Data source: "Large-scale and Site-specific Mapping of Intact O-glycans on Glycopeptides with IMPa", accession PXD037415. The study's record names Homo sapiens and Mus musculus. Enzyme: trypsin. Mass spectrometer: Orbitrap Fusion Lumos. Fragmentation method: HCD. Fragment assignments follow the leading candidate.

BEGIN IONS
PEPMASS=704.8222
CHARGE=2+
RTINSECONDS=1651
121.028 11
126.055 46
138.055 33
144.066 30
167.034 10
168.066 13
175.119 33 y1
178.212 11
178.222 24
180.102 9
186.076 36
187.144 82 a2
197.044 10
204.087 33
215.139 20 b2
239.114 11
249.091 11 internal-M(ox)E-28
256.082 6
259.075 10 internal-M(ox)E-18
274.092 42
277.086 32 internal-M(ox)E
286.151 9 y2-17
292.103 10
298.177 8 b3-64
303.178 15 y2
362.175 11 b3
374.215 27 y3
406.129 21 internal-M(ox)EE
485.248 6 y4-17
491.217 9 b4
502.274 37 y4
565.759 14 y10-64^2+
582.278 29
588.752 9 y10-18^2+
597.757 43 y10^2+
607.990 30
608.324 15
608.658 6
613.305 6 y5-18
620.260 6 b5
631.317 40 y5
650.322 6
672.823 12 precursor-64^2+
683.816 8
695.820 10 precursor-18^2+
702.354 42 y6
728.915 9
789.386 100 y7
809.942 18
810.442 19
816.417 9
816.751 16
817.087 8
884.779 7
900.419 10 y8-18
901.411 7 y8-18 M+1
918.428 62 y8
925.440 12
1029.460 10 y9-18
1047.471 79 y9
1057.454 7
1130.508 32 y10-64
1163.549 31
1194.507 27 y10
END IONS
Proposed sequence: TLM(ox)EESAEQAQR
Conf.: firm, 99%
Competing matches: nothing close
Formula: C55H93N17O24S
Bonds covered: 10 of 11
Measured neutral mass: 1407.630 Da
Specificity: one end was not made by the enzyme
Stretches of unproven order: T1-L2